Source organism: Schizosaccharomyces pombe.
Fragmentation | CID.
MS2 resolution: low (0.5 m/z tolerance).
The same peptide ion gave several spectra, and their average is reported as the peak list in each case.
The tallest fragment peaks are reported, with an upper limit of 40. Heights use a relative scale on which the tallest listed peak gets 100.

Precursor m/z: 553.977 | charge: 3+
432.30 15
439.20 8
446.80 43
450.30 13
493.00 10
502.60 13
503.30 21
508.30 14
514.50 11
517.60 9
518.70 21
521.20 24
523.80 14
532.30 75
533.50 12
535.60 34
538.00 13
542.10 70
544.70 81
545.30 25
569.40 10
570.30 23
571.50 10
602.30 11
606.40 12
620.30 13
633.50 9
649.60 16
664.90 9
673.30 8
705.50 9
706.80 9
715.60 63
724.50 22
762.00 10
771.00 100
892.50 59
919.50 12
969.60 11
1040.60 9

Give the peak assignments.
* 450.30 = y4
* 521.20 = y5
* 620.30 = y6
* 545.30 = y11++
* 724.50 = y14++
* 969.60 = b9
* 1040.60 = b10
* 570.30 = b11++
* 649.60 = b13++
* 706.80 = b14++
* 771.00 = b15++
* 514.50 = b15+++
* 503.30 = y5-H2O
* 602.30 = y6-H2O
* 673.30 = y7-H2O
* 762.00 = b15-H2O++

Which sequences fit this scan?
LVTEKPSTLAVASDKT
Confidence: 99%
Not ruled out: none

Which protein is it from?
Probable importin c550.11 (SPCC550.11, O59809), residues 1014 to 1029.

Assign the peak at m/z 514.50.
m/z 514.50 is assigned as b15+++, that is, the first 15 residues (LVTEKPSTLAVASDK), charge 3+.

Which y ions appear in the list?
y4, y5, y6, y11 and y14.